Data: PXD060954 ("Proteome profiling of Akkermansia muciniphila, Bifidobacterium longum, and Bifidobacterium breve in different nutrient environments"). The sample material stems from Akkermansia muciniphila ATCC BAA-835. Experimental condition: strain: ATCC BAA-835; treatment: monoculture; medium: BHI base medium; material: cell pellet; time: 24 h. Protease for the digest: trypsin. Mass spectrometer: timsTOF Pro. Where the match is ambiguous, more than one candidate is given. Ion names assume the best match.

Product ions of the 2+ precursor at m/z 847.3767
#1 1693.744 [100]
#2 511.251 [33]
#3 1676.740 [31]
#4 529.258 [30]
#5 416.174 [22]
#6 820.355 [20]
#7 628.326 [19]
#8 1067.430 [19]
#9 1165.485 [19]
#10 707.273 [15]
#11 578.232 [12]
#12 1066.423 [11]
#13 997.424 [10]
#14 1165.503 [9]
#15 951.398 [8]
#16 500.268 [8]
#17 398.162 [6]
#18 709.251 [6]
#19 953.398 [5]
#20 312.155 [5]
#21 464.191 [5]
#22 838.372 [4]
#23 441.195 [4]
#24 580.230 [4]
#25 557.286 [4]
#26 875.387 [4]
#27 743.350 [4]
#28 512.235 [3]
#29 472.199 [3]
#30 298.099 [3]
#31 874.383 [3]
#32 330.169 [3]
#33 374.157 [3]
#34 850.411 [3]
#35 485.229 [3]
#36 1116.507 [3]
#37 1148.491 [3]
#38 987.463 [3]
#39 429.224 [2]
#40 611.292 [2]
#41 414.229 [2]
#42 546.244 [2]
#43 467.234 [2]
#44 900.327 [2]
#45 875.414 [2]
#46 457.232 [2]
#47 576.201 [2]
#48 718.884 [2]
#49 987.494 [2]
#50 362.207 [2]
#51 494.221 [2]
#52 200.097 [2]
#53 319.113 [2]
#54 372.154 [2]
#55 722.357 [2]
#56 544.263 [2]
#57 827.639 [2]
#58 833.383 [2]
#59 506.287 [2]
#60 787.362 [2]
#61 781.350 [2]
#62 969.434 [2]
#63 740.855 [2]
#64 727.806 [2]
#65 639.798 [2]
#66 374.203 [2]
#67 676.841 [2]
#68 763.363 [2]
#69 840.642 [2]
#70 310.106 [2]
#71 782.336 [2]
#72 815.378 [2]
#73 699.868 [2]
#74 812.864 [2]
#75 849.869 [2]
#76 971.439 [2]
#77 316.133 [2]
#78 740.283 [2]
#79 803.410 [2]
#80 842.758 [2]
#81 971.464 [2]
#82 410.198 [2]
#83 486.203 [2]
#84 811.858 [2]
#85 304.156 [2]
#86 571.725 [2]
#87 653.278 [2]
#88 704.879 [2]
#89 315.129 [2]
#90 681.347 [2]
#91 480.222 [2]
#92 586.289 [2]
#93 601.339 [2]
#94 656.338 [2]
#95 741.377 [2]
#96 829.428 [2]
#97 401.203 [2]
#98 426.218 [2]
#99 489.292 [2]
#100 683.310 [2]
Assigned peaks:
298.099 b3-NH3
304.156 y2
315.129 b3
398.162 b4-H2O
416.174 b4
464.191 y3
511.251 b5-H2O
512.235 b5-NH3
529.258 b5
578.232 y4
611.292 b6-NH3
628.326 b6
639.798 y10(2+)
707.273 y5
743.350 b7
811.858 y13(2+)
820.355 y6
838.372 precursor-H2O(2+)
874.383 b8
951.398 y7
987.463 b9
1066.423 y8
1116.507 b10
1165.503 y9
1693.744 precursor
Peptide matches: {"AQDTIVDMLENC(cam)ER": 0.99}
Modifications: carbamidomethylation on C12 | Molecular formula: C67H112N20O27S2 | Calculated mass: 1692.7447 Da | Error: -3.5 ppm | Backbone bonds with an ion: 11 of 13 | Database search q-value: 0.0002 | Source protein: Uncharacterized protein (Amuc_1213, B2URF3) | Species: Akkermansia muciniphila | Observed mass: 1692.739 Da | Stretches of unproven order: Q2-D3, E13-R14